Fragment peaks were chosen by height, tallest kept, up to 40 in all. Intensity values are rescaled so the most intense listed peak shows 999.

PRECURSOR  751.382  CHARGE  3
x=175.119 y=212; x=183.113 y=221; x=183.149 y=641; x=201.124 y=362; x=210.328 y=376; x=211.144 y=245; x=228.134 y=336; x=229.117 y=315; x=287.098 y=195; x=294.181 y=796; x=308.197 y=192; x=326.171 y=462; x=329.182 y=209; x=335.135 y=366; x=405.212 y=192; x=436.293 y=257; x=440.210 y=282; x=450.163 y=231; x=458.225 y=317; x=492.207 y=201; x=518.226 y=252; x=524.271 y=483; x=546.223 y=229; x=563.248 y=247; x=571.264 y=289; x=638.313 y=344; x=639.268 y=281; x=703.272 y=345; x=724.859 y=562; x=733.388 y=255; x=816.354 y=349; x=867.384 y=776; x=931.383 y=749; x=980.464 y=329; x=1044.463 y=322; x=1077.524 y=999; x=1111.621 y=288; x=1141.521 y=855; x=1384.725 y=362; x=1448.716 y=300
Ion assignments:
| m/z | ion |
|---|---|
| 175.119 | y(1) |
| 703.272 | y(5) |
| 816.354 | y(6) |
| 931.383 | y(7) |
| 1044.463 | y(8) |
| 1141.521 | y(9) |
| 571.264 | y(9) 2+ |
| 1448.716 | y(12) |
| 724.859 | y(12) 2+ |
| 229.117 | b(2) |
| 563.248 | b(5) |
| 1111.621 | b(10) |
| 867.384 | y(7)-CH4SO |
| 980.464 | y(8)-CH4SO |
| 1077.524 | y(9)-CH4SO |
| 546.223 | b(5)-NH3 |
| 201.124 | a(2) |
| 287.098 | internal-DGN |
| 308.197 | internal-PPI |
| 326.171 | internal-PLD |
| 335.135 | internal-GNY |
| 436.293 | internal-LKPP |
| 450.163 | internal-DGNY |
Sequences that fit: {"LDGNYLKPPIPLDLMM[Oxidation]CFR": 0.55, "LDGNYLKPPIPLDLM[Oxidation]MCFR": 0.45}
Protein match: Prolargin (PRELP, P51888) | Location: 357-375 | Precursor neutral mass: 2251.124 Da

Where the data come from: The specimen is from Homo sapiens. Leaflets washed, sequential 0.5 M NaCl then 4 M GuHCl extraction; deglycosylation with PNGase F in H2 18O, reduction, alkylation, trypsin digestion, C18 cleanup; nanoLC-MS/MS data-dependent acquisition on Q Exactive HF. Experimental condition: material: aortic valve leaflet; extract: 4 M guanidine hydrochloride extract (core matrisome), deglycosylated. Digestion of the proteins employed trypsin. Instrument: Q Exactive HF, HCD.